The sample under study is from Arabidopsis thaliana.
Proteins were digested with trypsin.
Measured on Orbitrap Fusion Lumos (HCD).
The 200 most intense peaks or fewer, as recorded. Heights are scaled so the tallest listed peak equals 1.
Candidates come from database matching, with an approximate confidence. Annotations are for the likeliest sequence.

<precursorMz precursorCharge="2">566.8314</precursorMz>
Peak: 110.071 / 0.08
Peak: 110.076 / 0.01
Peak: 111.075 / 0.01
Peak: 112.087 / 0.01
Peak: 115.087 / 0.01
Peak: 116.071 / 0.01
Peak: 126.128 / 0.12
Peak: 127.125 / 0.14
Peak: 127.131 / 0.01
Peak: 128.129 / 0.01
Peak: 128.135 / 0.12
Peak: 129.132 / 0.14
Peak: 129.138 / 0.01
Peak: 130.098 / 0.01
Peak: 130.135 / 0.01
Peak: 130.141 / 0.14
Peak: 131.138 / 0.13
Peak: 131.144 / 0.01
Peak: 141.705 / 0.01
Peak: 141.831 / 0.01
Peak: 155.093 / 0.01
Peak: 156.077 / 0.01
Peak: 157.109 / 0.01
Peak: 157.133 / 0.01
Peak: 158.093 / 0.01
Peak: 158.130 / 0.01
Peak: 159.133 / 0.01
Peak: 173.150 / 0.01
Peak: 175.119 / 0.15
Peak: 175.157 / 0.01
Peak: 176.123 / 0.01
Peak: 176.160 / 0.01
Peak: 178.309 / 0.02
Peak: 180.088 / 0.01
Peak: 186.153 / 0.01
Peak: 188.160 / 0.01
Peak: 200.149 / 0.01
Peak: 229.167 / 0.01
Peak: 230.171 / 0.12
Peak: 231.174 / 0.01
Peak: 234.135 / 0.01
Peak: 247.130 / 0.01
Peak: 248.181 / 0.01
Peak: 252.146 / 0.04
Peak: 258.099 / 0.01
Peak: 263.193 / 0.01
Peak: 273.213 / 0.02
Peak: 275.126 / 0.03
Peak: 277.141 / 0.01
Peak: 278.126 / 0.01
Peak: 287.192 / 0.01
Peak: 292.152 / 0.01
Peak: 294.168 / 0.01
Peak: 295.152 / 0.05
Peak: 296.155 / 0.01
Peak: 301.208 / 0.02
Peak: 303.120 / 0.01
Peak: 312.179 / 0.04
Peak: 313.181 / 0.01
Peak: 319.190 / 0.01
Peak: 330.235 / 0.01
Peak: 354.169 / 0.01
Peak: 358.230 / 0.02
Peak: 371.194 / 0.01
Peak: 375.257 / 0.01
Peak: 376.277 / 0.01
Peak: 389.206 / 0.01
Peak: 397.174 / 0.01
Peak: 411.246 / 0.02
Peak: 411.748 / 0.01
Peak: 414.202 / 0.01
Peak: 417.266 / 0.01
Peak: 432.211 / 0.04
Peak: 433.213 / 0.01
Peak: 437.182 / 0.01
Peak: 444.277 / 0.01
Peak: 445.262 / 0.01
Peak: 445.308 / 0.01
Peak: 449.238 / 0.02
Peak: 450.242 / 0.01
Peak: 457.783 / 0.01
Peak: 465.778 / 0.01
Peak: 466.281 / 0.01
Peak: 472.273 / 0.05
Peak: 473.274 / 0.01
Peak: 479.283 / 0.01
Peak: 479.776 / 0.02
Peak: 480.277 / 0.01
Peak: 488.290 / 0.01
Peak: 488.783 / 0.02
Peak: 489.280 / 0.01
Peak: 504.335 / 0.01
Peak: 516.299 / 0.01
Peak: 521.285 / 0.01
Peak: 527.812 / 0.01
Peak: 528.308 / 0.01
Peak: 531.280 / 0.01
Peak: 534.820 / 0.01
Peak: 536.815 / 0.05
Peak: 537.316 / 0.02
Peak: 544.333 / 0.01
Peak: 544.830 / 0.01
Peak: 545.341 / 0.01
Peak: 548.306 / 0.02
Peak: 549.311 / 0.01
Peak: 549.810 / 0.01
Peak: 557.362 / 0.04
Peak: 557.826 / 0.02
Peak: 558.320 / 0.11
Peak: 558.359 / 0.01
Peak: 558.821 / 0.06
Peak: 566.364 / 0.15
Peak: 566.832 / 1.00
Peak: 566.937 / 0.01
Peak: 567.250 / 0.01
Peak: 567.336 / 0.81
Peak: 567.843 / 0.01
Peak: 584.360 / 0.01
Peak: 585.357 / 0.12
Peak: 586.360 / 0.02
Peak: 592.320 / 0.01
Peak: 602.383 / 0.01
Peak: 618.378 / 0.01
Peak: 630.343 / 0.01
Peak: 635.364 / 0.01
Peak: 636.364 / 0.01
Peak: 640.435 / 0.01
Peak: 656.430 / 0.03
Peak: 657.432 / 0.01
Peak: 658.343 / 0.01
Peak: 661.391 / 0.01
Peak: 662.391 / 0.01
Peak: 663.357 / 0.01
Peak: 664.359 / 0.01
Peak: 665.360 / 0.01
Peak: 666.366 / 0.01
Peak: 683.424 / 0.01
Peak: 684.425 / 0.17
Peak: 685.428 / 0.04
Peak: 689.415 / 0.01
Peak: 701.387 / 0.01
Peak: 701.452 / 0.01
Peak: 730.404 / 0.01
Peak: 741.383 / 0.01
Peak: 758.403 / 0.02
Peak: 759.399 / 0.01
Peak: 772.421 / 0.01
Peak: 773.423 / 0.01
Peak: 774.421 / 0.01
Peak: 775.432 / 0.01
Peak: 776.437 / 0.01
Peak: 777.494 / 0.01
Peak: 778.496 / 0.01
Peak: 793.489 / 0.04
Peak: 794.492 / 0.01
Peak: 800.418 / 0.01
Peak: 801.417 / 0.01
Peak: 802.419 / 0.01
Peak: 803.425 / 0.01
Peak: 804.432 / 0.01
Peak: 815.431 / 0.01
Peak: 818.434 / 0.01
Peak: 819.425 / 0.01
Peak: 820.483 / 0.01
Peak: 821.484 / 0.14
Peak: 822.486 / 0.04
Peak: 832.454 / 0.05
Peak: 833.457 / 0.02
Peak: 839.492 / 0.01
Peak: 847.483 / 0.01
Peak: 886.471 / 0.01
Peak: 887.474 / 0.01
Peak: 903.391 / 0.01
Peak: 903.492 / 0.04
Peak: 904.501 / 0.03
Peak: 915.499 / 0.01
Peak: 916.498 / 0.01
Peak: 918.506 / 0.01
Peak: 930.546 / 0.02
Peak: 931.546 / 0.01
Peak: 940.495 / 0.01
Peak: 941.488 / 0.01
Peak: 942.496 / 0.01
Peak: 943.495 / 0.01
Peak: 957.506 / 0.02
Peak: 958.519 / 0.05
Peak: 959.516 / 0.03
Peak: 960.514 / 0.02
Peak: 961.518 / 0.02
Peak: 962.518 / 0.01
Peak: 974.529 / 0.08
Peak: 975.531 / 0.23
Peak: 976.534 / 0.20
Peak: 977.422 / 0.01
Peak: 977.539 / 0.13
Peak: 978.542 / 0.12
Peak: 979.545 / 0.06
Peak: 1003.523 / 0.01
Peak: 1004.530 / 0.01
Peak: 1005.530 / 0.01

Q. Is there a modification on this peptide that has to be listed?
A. Yes. Mods: a TMT 6/10/11-plex tag on the N-terminus.

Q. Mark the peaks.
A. prec²⁺ = 566.832; prec²⁺ 13C = 567.336; b5 = 684.425; y1 = 175.119; tag reporter = 127.125; tag reporter = 130.141; tag reporter = 129.132; b6 = 821.484; tag reporter = 131.138; tag reporter = 128.135; b4 = 585.357; tag reporter = 126.128; cleaved tag = 230.171; prec-NH3²⁺ = 558.320; imm H = 110.071; prec-NH3²⁺ 13C = 558.821; y2-NH3 = 295.152; b3 = 472.273; y7 = 832.454; b5 13C = 685.428; a4 = 557.362; y3-NH3 = 432.211; a6 = 793.489; b6 13C = 822.486; y2 = 312.179; a5 = 656.430; int HH = 275.126; prec-H2O²⁺ = 557.826; y3 = 449.238; b1 = 301.208; b6²⁺ = 411.246; b2 = 358.230; b4 13C = 586.360; y7 13C = 833.457; a1 = 273.213; b7²⁺ = 479.776; y6-NH3 = 758.403; y4 = 548.306; y1-NH3 = 158.093; y5 = 661.391; y6 = 775.432; tag reporter = 130.135; tag reporter = 129.138; a6 13C = 794.492; y4 13C = 549.311; tag reporter = 128.129; imm R-NH3 = 112.087; y1-H2O = 157.109; a3 = 444.277; a2 = 330.235; tag reporter = 127.131; int HH-CO = 247.130; a5 13C = 657.432; y7-NH3 = 815.431; b6²⁺ 13C = 411.748; y3-NH3 13C = 433.213; y2-H2O = 294.168; b3 13C = 473.274; tag reporter = 131.144; y4-NH3 = 531.280; y1 13C = 176.123; y6-NH3 13C = 759.399; b7²⁺ 13C = 480.277; y2-NH3 13C = 296.155; imm H 13C = 111.075; y2 13C = 313.181; y5 13C = 662.391; y3 13C = 450.242; cleaved tag 13C = 231.174; prec²⁺ 13C2 = 567.843

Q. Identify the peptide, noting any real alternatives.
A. (+229.16)-AGNLVHHR 0.99